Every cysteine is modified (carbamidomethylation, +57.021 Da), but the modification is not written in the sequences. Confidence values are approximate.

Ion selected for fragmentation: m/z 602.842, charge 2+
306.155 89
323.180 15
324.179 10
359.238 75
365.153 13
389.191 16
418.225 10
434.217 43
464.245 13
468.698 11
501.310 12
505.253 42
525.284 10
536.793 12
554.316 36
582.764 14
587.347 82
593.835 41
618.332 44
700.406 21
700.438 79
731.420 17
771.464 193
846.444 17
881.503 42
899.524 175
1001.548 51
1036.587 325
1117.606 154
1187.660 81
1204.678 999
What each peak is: 306.155 b3, 359.238 y3, 434.217 b4, 505.253 b5, 554.316 y10++, 587.347 y5, 593.835 parent-H2O++, 618.332 b6, 700.438 y6, 731.420 b7, 771.464 y7, 846.444 b8, 881.503 y8-H2O, 899.524 y8, 1036.587 y9, 1204.678 parent
Sequence: PAHQAIIDLAR [high, 99%]
PTMs: none; Formula: C53H89N17O15; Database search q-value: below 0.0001; Species: Caulobacter vibrioides; Stretches of unproven order: L9-R11

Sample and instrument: Sample from Caulobacter vibrioides NA1000. The sample: strain: NA1000; medium: PYE. Proteins were digested with trypsin. The measurements were made on timsTOF Pro.